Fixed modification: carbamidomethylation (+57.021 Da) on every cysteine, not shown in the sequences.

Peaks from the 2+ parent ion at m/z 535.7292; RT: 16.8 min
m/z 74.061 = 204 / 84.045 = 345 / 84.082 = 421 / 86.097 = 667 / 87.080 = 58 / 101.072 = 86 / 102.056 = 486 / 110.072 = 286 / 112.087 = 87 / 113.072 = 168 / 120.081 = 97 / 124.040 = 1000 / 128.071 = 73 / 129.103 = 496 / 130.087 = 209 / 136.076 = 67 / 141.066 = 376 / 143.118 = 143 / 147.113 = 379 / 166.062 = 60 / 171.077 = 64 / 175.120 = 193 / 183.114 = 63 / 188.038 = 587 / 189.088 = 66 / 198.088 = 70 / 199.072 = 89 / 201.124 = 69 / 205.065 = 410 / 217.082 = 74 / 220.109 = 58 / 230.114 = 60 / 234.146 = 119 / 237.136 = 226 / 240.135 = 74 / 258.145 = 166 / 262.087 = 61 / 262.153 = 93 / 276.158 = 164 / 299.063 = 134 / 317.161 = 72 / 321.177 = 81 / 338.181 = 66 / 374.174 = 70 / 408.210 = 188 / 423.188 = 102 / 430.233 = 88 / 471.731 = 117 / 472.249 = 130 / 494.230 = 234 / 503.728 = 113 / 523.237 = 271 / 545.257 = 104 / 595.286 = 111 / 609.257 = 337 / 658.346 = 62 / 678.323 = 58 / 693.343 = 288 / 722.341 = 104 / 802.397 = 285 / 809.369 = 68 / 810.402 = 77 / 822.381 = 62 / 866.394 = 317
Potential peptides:
* GM[+15.9949]GSLDAM[+15.9949]EK | firm, 99%
Calculated mass: 1069.4420 Da; Precursor mass error: +1.7 ppm; Intensity explained: 51%; Cleavages seen: 8 of 9; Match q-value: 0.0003; Protein match: Inosine-5'-monophosphate dehydrogenase 1 (IMPDH1, P20839); Residues: 413-422; Organism: Homo sapiens; Residues whose order the peaks leave open: G1-M2
Assignments: imm. E-H2O 84.045; imm. K-NH3 84.082; imm. L/I 86.097; imm. E 102.056; y1-H2O 129.103; y1-NH3 130.087; b2-CH4SO 141.066; y1 147.113; b3-CH4SO 198.088; b2 205.065; y2-H2O 258.145; b3 262.087; y2 276.158; y3 423.188; y4-CH4SO 430.233; y4 494.230; precursor-CH4SO 2+ 503.728; y5-CH4SO 545.257; y5 609.257; y6-CH4SO 658.346; y6 722.341; y8-CH4SO 802.397; y7 809.369; y8 866.394

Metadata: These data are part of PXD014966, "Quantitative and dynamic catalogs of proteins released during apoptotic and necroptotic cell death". The biological material was derived from Homo sapiens. Sample details: time: 7 h; method: label-free. Enzyme: trypsin. The fragments were produced by HCD.